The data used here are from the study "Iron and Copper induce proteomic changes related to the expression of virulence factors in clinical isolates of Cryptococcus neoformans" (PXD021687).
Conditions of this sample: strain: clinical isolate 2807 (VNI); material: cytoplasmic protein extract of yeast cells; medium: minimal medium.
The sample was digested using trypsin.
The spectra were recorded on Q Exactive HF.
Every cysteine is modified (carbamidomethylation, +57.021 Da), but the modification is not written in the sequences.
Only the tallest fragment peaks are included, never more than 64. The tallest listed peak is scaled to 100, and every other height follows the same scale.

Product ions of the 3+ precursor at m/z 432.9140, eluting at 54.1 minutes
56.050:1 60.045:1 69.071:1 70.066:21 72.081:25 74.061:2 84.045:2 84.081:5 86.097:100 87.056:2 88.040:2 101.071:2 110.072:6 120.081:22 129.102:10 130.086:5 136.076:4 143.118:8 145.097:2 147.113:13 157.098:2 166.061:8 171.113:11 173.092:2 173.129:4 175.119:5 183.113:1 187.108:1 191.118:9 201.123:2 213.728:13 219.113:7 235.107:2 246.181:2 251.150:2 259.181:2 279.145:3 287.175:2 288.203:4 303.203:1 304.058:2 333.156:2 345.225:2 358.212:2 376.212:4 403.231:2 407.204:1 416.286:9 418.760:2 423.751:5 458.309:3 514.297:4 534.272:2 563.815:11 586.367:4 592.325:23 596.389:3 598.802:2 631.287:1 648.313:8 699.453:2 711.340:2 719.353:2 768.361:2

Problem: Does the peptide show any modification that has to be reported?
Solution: No reportable modification.

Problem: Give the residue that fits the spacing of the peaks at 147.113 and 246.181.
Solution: The step is 99.068; valine (V) has residue mass 99.068 and matches it.

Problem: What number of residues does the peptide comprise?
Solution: 12 residues long.

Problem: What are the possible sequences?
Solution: {"LGPNVREDLGVK": "secure"}

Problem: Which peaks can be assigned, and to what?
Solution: 70.066 [imm P], 72.081 [imm V], 74.061 [y1++], 84.045 [imm E-H2O], 84.081 [imm K-NH3], 86.097 [imm L/I], 87.056 [imm N], 88.040 [imm D], 129.102 [y1-H2O], 130.086 [y1-NH3], 143.118 [a2], 147.113 [y1], 157.098 [int(GV)], 171.113 [b2], 246.181 [y2], 303.203 [y3], 376.212 [y10+++], 416.286 [y4], 563.815 [y10++], 592.325 [y11++], 711.340 [int(PNVRED)]